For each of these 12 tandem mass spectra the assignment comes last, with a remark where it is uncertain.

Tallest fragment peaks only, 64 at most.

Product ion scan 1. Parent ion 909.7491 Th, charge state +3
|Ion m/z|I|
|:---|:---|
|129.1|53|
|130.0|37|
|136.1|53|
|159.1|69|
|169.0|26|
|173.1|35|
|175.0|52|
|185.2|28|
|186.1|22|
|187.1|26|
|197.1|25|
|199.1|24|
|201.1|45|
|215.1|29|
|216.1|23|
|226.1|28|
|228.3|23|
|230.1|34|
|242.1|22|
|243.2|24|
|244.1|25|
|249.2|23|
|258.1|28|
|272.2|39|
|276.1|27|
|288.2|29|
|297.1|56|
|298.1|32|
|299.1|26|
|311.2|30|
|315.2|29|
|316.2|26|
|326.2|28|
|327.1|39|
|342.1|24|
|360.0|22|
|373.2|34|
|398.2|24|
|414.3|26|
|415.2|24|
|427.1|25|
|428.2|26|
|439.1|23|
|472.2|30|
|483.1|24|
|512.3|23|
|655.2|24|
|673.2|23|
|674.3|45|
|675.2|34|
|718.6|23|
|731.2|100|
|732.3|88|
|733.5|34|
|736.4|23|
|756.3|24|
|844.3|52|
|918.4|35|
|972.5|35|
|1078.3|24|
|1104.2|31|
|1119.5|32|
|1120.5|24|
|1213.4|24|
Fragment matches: none
Match: unknown
Neutral mass: 2726.225 Da

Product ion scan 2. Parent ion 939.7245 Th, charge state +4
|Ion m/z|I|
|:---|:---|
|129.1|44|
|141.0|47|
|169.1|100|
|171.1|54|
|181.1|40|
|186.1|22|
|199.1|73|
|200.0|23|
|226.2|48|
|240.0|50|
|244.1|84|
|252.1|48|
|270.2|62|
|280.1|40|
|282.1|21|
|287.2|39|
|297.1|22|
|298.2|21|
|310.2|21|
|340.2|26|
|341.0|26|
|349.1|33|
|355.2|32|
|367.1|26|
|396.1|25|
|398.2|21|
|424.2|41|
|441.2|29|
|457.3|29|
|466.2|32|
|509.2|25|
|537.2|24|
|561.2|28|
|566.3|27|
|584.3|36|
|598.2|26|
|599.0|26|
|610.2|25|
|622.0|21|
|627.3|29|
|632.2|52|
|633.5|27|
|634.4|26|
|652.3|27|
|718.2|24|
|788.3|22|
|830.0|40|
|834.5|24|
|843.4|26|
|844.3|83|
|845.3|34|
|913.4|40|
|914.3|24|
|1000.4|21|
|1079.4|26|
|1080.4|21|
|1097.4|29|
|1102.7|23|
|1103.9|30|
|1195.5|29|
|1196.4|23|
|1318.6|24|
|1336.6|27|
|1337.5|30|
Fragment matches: none
Match: unassigned
Neutral mass: 3754.869 Da

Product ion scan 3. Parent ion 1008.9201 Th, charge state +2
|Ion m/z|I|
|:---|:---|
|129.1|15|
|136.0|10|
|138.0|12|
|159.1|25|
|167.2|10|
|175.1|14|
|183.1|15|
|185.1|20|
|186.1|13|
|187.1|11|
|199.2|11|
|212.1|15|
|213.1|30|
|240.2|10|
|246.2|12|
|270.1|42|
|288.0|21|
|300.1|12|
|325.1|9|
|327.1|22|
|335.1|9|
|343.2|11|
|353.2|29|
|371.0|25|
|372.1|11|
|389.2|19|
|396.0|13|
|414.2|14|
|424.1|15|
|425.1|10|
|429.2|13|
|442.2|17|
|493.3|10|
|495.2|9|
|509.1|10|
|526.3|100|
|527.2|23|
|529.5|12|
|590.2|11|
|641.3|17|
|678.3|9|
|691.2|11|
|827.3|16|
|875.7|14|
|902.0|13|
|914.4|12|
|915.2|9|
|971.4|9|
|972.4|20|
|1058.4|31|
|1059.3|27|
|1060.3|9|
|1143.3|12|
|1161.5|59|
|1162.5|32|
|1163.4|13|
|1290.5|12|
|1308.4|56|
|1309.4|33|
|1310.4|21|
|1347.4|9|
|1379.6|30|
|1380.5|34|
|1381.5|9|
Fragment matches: y_1 (175.1), y_2 (288.0), y_3 (389.2), y_4 (526.3), y_5 (641.3), y_7 (914.4), y_8 (971.4), y_9 (1058.4), y_10 (1161.5), y_11 (1308.4), y_12 (1379.6), y_2-H2O (270.1), y_11-H2O (1290.5), y_6 or a_8 (827.3), imm(W) (159.1), y_4 13C (527.2), y_10 13C (1162.5), y_11 13C (1309.4)
Match: VS[+79.9663]PDGTAFCSGSWDHTLR with an M+1 precursor
Probability correct: 0.65
Other contenders: VSPDGT[+79.9663]AFCSGSWDHTLR with an M+1 precursor 0.35
Too few site-determining ions to place the modification firmly.
Taxon: Mus musculus
Neutral mass: 2015.826 Da (M+1 peak)

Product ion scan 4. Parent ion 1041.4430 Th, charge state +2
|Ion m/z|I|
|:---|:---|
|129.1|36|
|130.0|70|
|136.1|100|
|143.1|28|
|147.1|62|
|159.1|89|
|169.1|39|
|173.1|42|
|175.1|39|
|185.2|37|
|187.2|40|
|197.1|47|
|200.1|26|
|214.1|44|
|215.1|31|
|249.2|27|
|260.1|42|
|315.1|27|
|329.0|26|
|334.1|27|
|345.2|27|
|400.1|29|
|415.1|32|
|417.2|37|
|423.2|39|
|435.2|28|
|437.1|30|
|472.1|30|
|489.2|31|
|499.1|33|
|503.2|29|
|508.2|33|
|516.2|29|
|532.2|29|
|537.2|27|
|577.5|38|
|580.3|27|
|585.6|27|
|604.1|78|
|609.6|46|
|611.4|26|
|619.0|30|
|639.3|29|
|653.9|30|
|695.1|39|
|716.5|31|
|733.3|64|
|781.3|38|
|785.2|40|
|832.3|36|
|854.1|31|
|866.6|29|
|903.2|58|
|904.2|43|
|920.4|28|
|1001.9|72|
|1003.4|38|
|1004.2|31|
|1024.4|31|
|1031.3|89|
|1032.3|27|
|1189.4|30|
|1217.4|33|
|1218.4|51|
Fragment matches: y_1 (147.1), y_2 (260.1), y_3 (423.2), y_4 (537.2), b_2 (214.1), b_3 (329.0), b_5 (489.2), b_6 (604.1), b_7 (733.3), b_8 (832.3), b_9 (903.2), b_10 (1031.3), b_10++ (516.2), b_11 (1217.4), y_1-H2O (129.1), b_2-NH3 (197.1), b_4-NH3 (415.1), b_5-NH3 (472.1), b_14-H3PO4++ (781.3), a_11 (1189.4), imm(Y) (136.1), imm(W) (159.1)
Match: GRDCGDEVAQWFT[+79.9663]NYLK
Probability correct: 0.99
Other contenders: n/a
Formula: C88H129N24O31PS
Bonds covered: 13 of 16
Taxon: Mus musculus
Neutral mass: 2080.871 Da

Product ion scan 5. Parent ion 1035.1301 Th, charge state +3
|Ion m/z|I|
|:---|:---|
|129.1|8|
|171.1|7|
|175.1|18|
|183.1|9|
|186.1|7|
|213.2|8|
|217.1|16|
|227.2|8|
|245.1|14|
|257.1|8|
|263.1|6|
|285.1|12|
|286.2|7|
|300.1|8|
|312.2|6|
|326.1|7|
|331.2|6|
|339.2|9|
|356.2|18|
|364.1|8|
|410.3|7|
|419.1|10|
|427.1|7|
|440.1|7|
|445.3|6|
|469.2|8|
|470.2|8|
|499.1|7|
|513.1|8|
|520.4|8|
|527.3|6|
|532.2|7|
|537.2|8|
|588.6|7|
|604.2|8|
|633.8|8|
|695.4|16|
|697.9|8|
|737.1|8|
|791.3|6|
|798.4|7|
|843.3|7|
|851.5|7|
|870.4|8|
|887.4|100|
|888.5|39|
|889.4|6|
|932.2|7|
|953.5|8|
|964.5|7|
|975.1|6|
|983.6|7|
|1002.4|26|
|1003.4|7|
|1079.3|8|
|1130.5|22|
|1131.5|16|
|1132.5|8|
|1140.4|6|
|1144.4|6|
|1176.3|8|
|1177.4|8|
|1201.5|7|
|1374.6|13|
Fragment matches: none
Match: unknown
Neutral mass: 3102.368 Da

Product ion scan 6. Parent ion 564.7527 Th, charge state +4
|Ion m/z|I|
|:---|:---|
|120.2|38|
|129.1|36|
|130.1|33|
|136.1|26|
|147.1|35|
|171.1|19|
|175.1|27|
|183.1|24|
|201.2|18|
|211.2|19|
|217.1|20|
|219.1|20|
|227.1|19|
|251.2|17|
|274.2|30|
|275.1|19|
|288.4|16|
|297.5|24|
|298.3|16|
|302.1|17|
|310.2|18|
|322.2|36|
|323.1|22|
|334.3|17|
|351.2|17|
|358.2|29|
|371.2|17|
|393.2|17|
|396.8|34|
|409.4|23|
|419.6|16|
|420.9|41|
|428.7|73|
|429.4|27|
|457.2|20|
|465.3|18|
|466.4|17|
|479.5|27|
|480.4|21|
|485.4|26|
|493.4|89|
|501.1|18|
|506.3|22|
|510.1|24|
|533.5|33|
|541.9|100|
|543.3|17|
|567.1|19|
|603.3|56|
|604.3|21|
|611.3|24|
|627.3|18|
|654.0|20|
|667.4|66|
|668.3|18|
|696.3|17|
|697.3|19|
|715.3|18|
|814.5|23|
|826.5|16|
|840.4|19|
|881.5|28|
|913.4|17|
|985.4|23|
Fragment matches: y_1 (147.1), b_3-H2O (310.2), b_2++ or y_1-H2O (129.1), y_20+++ or y_12-H2O++ (667.4)
Match: KQASGDSCGAPGPANIS[+79.9663]GRM[+15.9949]QK
Probability correct: 0.40
Other contenders: SMSRGSSFMELEGDPGQQPSK with an M+1 precursor 0.15; KQAS[+79.9663]GDSCGAPGPANISGRM[+15.9949]QK 0.10; KQASGDS[+79.9663]CGAPGPANISGRM[+15.9949]QK 0.05
Neutral mass: 2254.982 Da

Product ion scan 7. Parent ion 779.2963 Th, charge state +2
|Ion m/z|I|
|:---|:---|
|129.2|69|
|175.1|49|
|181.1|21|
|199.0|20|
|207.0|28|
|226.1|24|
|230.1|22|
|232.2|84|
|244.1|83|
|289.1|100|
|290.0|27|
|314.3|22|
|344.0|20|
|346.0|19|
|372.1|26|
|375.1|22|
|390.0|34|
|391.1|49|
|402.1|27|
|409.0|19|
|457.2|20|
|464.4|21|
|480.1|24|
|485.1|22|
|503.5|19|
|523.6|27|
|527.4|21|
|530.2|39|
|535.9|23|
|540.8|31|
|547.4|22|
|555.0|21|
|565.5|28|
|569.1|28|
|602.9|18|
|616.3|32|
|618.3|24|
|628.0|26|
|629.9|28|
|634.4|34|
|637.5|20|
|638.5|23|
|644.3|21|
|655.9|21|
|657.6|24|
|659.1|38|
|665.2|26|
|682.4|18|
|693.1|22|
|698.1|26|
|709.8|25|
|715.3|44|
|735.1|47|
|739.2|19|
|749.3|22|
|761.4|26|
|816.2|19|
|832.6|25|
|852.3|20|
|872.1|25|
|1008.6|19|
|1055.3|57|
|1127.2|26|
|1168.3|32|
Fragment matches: none
Match: no confident match
Neutral mass: 1556.578 Da

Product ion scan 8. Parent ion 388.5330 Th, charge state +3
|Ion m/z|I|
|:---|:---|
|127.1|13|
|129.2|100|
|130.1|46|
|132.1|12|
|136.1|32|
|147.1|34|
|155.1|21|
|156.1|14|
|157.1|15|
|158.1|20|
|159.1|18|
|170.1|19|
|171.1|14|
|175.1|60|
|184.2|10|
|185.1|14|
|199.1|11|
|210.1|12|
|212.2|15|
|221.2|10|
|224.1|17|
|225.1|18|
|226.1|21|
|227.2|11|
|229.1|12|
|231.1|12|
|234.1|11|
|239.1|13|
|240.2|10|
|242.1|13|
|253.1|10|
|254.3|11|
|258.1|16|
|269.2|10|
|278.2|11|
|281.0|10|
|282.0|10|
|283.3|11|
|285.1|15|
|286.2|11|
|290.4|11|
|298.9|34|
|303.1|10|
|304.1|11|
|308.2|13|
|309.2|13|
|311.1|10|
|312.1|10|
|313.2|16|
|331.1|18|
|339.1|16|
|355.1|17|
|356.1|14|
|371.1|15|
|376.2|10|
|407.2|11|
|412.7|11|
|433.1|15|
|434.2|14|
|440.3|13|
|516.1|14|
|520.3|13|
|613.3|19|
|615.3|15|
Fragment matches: y_1 (147.1), y_2 (234.1), y_3 (331.1), y_5 (516.1), y_6 (613.3), y_1-H2O (129.2)
Match: KTS[+79.9663]GPPKGPSK
Probability correct: 0.65
Other contenders: KT[+79.9663]SGPPKGPSK 0.35
Too few site-determining ions to place the modification firmly.
Taxon: Mus musculus
Neutral mass: 1162.577 Da

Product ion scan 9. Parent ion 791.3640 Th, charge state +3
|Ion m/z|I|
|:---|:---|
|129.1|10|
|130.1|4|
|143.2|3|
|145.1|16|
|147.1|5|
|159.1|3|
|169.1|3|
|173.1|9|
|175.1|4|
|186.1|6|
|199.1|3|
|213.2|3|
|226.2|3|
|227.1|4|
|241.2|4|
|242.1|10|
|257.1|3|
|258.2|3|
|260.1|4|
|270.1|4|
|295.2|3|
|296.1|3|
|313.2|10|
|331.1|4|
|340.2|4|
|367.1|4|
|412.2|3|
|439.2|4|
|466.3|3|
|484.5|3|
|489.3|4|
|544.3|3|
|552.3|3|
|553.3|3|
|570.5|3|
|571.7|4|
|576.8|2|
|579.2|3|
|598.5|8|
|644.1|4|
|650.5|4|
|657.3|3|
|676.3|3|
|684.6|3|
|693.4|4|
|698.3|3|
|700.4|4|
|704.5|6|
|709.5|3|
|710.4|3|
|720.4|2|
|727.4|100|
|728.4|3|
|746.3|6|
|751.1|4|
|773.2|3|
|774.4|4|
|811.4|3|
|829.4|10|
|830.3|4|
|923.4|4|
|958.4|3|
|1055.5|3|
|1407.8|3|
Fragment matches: y_1 (147.1), y_4 (489.3), y_7 (829.4), y_8 (958.4), y_9 (1055.5), b_2 (173.1), b_4 (331.1), y_1-H2O (129.1), y_7-H2O (811.4), y_11-H3PO4++ (598.5), y_13-H3PO4 (1407.8), b_4-H2O (313.2), b_5-H2O (412.2), a_2 (145.1), b_3-H2O or y_2-H2O (242.1), y_7 13C (830.3)
Match: TASAVAGKT[+79.9663]PDAS[+79.9663]PEPKDQTLK
Probability correct: 0.45
Other contenders: TAS[+79.9663]AVAGKTPDAS[+79.9663]PEPKDQTLK 0.40; TAS[+79.9663]AVAGKT[+79.9663]PDASPEPKDQTLK 0.10
Too few site-determining ions to place the modification firmly.
Taxon: Mus musculus
Neutral mass: 2371.070 Da

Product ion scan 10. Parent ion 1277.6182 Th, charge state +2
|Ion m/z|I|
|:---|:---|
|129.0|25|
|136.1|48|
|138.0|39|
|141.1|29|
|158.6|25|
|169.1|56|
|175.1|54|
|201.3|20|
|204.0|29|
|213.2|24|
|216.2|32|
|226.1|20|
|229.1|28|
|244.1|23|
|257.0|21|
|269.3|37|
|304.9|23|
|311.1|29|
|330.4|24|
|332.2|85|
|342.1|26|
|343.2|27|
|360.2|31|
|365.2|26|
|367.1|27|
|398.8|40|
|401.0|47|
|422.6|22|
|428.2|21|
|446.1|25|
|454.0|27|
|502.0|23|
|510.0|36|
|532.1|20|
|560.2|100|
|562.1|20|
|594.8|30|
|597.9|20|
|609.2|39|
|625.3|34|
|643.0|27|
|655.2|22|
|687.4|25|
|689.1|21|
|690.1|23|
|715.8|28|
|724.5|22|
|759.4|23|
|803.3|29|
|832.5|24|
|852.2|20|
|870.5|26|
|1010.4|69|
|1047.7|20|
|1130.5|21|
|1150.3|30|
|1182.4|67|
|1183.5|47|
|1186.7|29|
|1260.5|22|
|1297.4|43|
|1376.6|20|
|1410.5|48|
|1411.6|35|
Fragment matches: none
Match: no reliable match
Neutral mass: 2553.222 Da

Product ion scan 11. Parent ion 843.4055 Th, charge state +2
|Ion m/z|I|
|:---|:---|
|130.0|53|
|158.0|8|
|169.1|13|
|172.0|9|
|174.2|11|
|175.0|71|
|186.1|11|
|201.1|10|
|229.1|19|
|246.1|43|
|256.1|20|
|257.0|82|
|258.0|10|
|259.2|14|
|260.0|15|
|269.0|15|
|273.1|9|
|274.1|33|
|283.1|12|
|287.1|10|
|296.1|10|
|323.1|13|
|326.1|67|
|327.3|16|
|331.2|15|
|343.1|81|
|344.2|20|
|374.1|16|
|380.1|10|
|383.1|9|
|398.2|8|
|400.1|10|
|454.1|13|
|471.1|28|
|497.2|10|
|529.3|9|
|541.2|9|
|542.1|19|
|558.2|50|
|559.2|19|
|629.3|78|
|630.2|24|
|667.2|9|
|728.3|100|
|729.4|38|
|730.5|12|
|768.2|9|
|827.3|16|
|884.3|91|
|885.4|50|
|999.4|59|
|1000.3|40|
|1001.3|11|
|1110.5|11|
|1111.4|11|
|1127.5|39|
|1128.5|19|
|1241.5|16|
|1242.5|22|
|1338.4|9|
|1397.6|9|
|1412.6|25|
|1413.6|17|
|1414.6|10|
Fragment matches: y_9++ (558.2), y_2-NH3 (201.1), b_5-H3PO4 (629.3), b_8-H3PO4 (999.4), b_10-H3PO4 (1241.5), b_5-H3PO4 13C (630.2), b_8-H3PO4 13C (1000.3)
Match: EMT[+79.9663]ERLQEELKAK with an M+1 precursor
Probability correct: 0.98
Other contenders: n/a
Formula: C67H118N19O27PS
Bonds covered: 1 of 12
Neutral mass: 1684.796 Da (M+1 peak)

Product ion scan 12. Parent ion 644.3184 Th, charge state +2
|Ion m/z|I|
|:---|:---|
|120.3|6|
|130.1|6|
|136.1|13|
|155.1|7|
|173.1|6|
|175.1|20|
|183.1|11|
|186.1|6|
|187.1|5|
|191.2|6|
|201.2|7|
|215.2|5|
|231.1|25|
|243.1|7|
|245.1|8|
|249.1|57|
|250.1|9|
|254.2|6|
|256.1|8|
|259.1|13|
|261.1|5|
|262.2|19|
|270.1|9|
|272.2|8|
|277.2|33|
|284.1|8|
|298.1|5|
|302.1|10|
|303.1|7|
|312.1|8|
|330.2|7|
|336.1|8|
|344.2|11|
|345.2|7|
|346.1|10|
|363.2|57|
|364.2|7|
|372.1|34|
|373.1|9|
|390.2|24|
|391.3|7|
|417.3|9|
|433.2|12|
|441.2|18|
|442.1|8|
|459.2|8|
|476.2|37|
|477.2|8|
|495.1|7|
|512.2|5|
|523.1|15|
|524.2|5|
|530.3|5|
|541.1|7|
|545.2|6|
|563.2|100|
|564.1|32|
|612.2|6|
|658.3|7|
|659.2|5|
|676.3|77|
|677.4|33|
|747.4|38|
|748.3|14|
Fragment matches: y_1 (175.1), y_2 (262.2), y_4 (476.2), y_5 (563.2), y_6 (676.3), y_7 (747.4), b_5 (541.1), b_6 (612.2), b_7++ (363.2), y_2-NH3 (245.1), y_4-NH3 (459.2), y_5-H2O (545.2), y_6-H2O (658.3), b_5-H2O (523.1), y_4 13C (477.2), y_5 13C (564.1), y_6 13C (677.4), y_7 13C (748.3)
Match: KS[+79.9663]TSGALSTISR
Probability correct: 0.50
Other contenders: KST[+79.9663]SGALSTISR 0.30; KSTS[+79.9663]GALSTISR 0.15
Too few site-determining ions to place the modification firmly.
Neutral mass: 1286.622 Da

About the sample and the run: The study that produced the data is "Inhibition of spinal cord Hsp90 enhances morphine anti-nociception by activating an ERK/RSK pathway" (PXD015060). The material is from Mus musculus. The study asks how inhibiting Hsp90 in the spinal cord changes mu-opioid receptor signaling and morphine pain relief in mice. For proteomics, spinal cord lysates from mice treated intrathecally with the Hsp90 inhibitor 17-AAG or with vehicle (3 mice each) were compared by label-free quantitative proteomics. Spinal cord lysates (100 µg) separated by 10% SDS-PAGE, Coomassie stained, each lane cut into six slices, in-gel trypsin digestion, C18 desalting; LC-MS/MS on Orbitrap Fusion Lumos. Instrument | Orbitrap Fusion Lumos. Fragment m/z values are accurate only to about 0.5.